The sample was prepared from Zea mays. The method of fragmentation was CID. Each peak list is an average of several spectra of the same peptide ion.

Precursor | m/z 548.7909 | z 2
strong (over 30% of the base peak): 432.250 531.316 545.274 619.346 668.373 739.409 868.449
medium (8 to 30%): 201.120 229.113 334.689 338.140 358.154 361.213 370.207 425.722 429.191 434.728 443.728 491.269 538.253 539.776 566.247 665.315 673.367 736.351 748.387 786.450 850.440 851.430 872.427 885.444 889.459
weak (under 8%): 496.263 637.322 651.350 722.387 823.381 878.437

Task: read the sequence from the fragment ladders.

The precursor at m/z 548.7909, charge 2+, has a neutral mass of 1095.567 Da.

In the y series, reading runs from the C-terminus and begins at water plus a proton (19.018):
y? 361.213: +342.195 = a mass that would fit R + W
y? 432.250: +71.037 = A
y? 531.316: +99.066 = V
y? 668.373: +137.057 = H
y? 739.409: +71.036 = A
y? 868.449: +129.040 = E
Step from the last y ion to MH+: 228.13 = a mass that would fit D + L/I, or E + V

b ions read from the N-terminal end; the starting point is a proton (1.007):
b2 229.113: +228.106 = a mass that would fit D + L/I, or E + V, or M + P, or N + N
b3 358.154: +129.041 = E
b4 429.191: +71.037 = A
b5 566.247: +137.056 = H
b6 665.315: +99.068 = V
b7 736.351: +71.036 = A
b8 823.381: +87.030 = S
From the last b ion to the whole peptide (MH+ - H2O): 255.18 = a mass that would fit R + V

Result: [228.106]EAHVAS[255.18], incomplete where a mass is shown.

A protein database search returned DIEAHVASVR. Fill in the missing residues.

DI weighs 228.111, for the gap of 228.106.
VR weighs 255.170, for the gap of 255.18.
The peptide's calculated mass is 1095.567 Da.

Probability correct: 99%
Peak assignments: 361.213 y3, 432.250 y4, 531.316 y5, 668.373 y6, 334.689 y6(2+), 739.409 y7, 370.207 y7(2+), 868.449 y8, 434.728 y8(2+), 491.269 y9(2+), 229.113 b2, 358.154 b3, 429.191 b4, 566.247 b5, 665.315 b6, 736.351 b7, 823.381 b8, 651.350 y6-NH3, 722.387 y7-NH3, 850.440 y8-H2O, 851.430 y8-NH3, 425.722 y8-H2O(2+), 201.120 a2, 538.253 a5, 637.322 a6, 539.776 prec-H2O(2+), 338.140 int. EAH